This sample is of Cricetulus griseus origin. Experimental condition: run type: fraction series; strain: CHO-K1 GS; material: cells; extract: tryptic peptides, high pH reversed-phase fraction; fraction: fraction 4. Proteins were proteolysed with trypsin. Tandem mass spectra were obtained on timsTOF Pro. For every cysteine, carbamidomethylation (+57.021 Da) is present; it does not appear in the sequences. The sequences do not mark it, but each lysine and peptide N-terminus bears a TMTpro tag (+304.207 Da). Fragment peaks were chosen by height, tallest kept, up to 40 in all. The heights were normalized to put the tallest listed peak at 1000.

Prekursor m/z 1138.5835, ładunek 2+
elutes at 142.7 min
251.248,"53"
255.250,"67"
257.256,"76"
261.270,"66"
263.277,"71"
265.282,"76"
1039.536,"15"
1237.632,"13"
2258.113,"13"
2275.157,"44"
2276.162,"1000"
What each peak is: 1237.632 (y11), 1039.536 (b7), 2276.162 (prec)
Likeliest peptide: NSLFTGDPLGTGQFSFQR (prob. 60%)